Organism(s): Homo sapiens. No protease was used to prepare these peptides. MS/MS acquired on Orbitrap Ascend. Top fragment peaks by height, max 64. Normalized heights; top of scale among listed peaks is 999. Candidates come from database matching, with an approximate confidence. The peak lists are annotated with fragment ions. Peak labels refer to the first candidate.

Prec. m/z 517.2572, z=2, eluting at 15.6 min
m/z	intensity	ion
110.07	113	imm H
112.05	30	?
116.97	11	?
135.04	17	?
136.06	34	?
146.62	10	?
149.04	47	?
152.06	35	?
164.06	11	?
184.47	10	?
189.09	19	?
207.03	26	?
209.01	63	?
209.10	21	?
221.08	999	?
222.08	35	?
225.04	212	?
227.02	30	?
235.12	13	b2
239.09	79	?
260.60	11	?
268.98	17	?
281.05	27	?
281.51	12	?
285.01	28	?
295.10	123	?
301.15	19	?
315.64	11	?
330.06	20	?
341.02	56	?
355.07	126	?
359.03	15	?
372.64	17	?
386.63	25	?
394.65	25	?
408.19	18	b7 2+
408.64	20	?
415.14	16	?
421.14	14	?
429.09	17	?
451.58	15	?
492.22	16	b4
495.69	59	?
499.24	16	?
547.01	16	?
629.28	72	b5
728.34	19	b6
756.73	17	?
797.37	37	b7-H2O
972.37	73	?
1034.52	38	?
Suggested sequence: HPEQHVSTV
How sure: fairly high, 90%
Other candidates: none
Intensity explained: 10% | Cleavages seen: 5 of 8 | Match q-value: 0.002 | Protein's organism: Homo sapiens | Neutral mass: 1032.500 Da | Order not fixed by the main ion series: H1-P2, E3-Q4, T8-V9